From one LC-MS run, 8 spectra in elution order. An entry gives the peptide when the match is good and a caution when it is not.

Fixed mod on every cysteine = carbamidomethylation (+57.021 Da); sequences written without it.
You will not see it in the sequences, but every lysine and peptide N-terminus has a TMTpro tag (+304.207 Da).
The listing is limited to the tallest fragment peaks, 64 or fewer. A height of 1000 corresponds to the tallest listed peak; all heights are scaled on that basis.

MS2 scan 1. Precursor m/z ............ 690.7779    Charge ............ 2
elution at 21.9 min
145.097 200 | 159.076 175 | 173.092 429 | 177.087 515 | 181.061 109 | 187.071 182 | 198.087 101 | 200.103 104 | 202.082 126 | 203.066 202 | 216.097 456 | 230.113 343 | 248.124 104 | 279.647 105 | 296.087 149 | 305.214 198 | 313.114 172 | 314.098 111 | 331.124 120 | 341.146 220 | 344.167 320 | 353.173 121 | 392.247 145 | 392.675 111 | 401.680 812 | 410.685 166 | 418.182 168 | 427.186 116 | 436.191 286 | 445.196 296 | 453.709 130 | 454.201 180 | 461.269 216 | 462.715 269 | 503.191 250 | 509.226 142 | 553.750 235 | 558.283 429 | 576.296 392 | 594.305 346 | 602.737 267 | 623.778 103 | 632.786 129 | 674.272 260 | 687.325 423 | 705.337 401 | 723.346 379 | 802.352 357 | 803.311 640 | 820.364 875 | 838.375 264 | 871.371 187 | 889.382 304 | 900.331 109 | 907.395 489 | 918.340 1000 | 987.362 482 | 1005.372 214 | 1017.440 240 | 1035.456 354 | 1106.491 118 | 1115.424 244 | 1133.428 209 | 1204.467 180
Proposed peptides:
1. SS(ph)DEDSQATG	confident
Bonds covered: 7 of 9
Marked peaks: internal AT-CO 145.097; y2-H2O+ 159.076; internal AT 173.092; y2+ 177.087; internal SQ-H2O 198.087; internal QA 200.103; internal DS 203.066; internal SQ 216.097; y3-H2O+ 230.113; y3+ 248.124; tag ion 305.214; internal DSQ-H2O 313.114; internal DSQ 331.124; b1+ 392.247; b2-H3PO4+ 461.269; b3-H3PO4+ 576.296; b3+ 674.272; b4-H3PO4+ 705.337; b4+ 803.311; b5-H3PO4+ 820.364; b5-H2O+ 900.331; b6-H3PO4+ 907.395; b5+ 918.340; b6-H2O+ 987.362; b6+ 1005.372; b7-H3PO4+ 1035.456; b8-H3PO4+ 1106.491; b7-H2O+ 1115.424; b7+ 1133.428; b8+ 1204.467

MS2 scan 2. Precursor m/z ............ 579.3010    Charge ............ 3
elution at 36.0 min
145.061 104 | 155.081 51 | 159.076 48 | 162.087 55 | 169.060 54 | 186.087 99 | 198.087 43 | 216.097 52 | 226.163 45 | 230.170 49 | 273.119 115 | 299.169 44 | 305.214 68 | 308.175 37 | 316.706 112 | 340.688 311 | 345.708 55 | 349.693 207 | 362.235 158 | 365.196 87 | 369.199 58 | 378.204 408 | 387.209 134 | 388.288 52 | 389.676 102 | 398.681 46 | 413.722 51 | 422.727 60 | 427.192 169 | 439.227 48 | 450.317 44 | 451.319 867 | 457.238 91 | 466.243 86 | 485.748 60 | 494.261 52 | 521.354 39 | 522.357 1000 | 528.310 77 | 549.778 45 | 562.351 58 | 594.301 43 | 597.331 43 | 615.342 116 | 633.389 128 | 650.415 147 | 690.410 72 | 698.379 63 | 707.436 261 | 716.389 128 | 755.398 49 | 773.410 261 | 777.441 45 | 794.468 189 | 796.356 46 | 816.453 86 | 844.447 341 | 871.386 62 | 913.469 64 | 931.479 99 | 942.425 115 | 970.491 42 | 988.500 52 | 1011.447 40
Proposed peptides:
1. GPS(ph)STGASGQAK	leaning
2. GPSS(ph)TGASGQAK	doubtful
Same sequence; the site is what is uncertain.
Marked peaks (best match): internal SG 145.061; internal TG 159.076; internal GQ 186.087; internal GAS-H2O 198.087; internal GAS 216.097; y1++ 226.163; internal SGQ 273.119; tag ion 305.214; y4-NH3++ 345.708; b1+ 362.235; y1+ 451.319; y2+ 522.357; b3-H3PO4+ 528.310; b4-H3PO4+ 615.342; y3-NH3+ 633.389; y3+ 650.415; y4-NH3+ 690.410; y4+ 707.436; b5-H3PO4+ 716.389; b6-H3PO4+ 773.410; y5-NH3+ 777.441; y5+ 794.468; b5-H2O+ 796.356; b7-H3PO4+ 844.447; b6+ 871.386; b8-H3PO4+ 931.479; b7+ 942.425; b9-H3PO4+ 988.500; b8-H2O+ 1011.447

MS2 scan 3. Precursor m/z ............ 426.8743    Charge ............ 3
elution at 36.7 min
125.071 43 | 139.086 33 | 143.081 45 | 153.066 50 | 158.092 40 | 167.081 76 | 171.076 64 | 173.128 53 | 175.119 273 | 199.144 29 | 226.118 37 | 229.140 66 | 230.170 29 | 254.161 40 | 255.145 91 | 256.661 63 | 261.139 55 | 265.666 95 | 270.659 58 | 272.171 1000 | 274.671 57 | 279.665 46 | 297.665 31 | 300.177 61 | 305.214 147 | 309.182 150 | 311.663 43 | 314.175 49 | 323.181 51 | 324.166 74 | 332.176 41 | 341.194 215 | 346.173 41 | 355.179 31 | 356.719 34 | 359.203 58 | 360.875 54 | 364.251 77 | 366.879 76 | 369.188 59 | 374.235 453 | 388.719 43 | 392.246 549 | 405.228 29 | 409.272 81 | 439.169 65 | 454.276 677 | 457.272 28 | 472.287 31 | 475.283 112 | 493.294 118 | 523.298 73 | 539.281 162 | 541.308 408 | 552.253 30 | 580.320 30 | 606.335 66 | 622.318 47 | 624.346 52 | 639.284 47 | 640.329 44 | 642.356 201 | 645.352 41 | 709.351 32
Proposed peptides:
1. SM(ox)TSLS(ph)PR	confident
Bonds covered: 7 of 7
Marked peaks: y1-NH3+ 158.092; y1+ 175.119; y2-H2O+ 254.161; y2-NH3+ 255.145; y2+ 272.171; tag ion 305.214; y3-H3PO4+ 341.194; a1+ 364.251; b1+ 392.246; y3+ 439.169; y4-H3PO4+ 454.276; b2-CH4SO+ 475.283; b2+ 539.281; y5-H3PO4+ 541.308; y4+ 552.253; b3-H2O+ 622.318; y5+ 639.284; b3+ 640.329; y6-H3PO4+ 642.356; b4-H2O+ 709.351

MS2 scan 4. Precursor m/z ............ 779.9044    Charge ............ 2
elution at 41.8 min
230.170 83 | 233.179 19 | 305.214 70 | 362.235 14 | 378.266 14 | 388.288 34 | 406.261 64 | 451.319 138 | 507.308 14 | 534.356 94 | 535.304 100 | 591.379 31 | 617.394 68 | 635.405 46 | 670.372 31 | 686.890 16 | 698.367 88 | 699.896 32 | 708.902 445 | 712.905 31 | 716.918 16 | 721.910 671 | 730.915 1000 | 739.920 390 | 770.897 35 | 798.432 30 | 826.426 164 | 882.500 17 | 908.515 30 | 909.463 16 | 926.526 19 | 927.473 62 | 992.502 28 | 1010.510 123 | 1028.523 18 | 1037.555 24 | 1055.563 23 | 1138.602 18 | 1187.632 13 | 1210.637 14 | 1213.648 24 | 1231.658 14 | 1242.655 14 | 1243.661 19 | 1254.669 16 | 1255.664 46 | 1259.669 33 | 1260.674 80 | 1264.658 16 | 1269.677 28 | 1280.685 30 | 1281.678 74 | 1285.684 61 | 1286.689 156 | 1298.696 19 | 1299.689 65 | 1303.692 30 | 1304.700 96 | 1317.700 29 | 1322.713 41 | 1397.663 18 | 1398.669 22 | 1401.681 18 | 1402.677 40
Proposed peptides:
1. TEYQTT(ph)K	confident
Bonds covered: 6 of 6
Marked peaks: tag ion 305.214; a1+ 378.266; b1+ 406.261; y1+ 451.319; a2+ 507.308; y2-H3PO4+ 534.356; b2+ 535.304; y3-H3PO4+ 635.405; a3+ 670.372; b3+ 698.367; parent-H3PO4++ 730.915; parent-H2O++ 770.897; a4+ 798.432; b4+ 826.426; b5-H2O+ 909.463; y5-H3PO4+ 926.526; b5+ 927.473; b6-H3PO4+ 1010.510; y6-H3PO4+ 1055.563

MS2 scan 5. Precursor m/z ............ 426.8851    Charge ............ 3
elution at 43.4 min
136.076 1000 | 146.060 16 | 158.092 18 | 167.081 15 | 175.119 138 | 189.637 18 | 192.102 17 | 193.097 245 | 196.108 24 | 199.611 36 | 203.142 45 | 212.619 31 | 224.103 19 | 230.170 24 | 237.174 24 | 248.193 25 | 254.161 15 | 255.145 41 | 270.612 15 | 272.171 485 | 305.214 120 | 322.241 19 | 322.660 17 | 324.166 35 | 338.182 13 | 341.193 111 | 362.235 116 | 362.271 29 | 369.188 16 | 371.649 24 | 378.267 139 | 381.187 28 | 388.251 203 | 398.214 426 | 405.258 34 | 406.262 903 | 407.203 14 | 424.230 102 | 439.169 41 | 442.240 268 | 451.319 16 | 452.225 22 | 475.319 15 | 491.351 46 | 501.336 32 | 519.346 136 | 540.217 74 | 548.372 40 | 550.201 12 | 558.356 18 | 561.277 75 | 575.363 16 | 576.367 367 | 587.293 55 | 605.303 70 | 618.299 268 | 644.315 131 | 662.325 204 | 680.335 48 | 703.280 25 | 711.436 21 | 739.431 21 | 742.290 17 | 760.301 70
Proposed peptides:
1. TIGYTS(ph)PR	confident
Bonds covered: 7 of 7
Marked peaks: immonium Y 136.076; y1-NH3+ 158.092; y1+ 175.119; y2-H2O+ 254.161; y2-NH3+ 255.145; y4++ 270.612; y2+ 272.171; tag ion 305.214; y3-H3PO4+ 341.193; y6-H2O++ 371.649; a1+ 378.267; b1+ 406.262; y3+ 439.169; y4-H3PO4+ 442.240; a2+ 491.351; b2-H2O+ 501.336; b2+ 519.346; y4+ 540.217; a3+ 548.372; b3-H2O+ 558.356; b3+ 576.367; y5-H3PO4+ 605.303; y6-H3PO4+ 662.325; y5+ 703.280; a4+ 711.436; b4+ 739.431; y6-H2O+ 742.290; y6+ 760.301

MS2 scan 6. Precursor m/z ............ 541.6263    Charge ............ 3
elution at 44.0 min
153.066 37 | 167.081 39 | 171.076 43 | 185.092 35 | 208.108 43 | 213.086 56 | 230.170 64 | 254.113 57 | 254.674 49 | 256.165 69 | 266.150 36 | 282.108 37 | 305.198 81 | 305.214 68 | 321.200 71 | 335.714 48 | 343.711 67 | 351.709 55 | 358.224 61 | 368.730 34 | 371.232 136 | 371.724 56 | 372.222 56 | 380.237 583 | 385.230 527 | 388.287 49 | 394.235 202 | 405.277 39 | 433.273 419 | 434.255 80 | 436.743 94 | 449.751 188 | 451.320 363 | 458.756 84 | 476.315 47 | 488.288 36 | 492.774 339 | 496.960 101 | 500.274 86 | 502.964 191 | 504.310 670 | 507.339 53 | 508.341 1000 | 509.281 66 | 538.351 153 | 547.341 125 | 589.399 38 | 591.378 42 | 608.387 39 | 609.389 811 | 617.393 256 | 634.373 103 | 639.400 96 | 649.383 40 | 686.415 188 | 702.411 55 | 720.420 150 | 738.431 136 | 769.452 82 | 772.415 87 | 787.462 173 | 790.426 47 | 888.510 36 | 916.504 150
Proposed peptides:
1. QALS(ph)TETGK	confident
Bonds covered: 7 of 8
Marked peaks: y2++ 254.674; y3++ 305.198; tag ion 305.214; a1+ 405.277; b1+ 433.273; y1+ 451.320; a2+ 476.315; b2+ 504.310; y2+ 508.341; a3+ 589.399; y3-H2O+ 591.378; y3+ 609.389; b3+ 617.393; b4-H3PO4+ 686.415; y4-H2O+ 720.420; y4+ 738.431; b5-H3PO4+ 787.462; b6-H3PO4+ 916.504

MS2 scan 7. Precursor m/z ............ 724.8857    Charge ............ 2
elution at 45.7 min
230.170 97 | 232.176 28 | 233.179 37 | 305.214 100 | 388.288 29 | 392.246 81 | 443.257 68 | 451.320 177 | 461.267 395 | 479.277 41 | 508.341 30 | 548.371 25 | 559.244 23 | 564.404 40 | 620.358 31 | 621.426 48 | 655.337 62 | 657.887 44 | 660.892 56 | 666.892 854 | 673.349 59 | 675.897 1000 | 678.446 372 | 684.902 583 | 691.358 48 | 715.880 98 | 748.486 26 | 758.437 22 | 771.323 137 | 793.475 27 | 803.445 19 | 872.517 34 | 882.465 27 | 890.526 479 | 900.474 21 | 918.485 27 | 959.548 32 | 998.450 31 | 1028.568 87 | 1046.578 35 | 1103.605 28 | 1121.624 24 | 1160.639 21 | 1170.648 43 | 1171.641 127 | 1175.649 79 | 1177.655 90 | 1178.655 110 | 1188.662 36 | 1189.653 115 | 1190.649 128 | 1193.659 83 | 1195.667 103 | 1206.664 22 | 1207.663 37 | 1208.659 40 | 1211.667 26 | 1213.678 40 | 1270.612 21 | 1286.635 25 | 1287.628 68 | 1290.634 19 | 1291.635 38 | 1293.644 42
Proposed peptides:
1. SS(ph)PDGGLK	confident
Bonds covered: 7 of 7
Marked peaks: tag ion 305.214; b1+ 392.246; y1+ 451.320; b2-H3PO4+ 461.267; b2+ 559.244; y2+ 564.404; y3+ 621.426; b4-H3PO4+ 673.349; parent-H3PO4++ 675.897; y4+ 678.446; parent-H2O++ 715.880; b4+ 771.323; y5+ 793.475; y6-H2O+ 872.517; y6+ 890.526; b7-H3PO4+ 900.474; y7-H3PO4+ 959.548; b7+ 998.450

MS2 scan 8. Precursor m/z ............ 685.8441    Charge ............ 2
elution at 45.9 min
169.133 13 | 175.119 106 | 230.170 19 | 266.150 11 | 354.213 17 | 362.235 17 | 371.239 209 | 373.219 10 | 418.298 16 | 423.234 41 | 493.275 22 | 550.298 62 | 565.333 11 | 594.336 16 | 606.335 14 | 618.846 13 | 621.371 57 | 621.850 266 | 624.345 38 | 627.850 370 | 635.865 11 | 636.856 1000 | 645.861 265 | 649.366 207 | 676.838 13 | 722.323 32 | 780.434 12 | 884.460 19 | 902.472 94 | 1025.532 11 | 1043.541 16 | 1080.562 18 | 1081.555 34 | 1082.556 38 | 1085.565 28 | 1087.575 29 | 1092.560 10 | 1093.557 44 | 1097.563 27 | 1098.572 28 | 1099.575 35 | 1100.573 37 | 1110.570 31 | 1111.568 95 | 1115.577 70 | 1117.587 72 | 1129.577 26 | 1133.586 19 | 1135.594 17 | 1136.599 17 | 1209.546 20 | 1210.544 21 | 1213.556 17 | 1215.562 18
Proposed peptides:
1. GMGVPSS(ph)PVR	fairly confident
2. GMGVPS(ph)SPVR	doubtful
Same sequence; the site is what is uncertain.
Bonds covered: 6 of 9
Marked peaks (best match): y1+ 175.119; y3-NH3+ 354.213; b1+ 362.235; y3+ 371.239; b2+ 493.275; b3+ 550.298; a4+ 621.371; y6-H3PO4+ 624.345; parent-H3PO4++ 636.856; b4+ 649.366; parent-H2O++ 676.838; y6+ 722.323; y8-H3PO4+ 780.434; b7-H3PO4+ 902.472

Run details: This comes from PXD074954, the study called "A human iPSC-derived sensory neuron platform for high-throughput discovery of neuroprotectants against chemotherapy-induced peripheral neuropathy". The sample analysed here came from Homo sapiens. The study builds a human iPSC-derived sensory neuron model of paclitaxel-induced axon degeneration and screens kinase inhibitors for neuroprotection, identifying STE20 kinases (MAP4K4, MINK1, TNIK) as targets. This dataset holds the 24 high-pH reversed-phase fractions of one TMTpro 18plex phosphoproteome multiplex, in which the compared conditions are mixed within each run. Sample details: run type: fraction series; extract: Fe-NTA phosphopeptide enrichment; fraction: 6. Cleaved with trypsin. MS2 spectra: HCD, acquired on Orbitrap Ascend.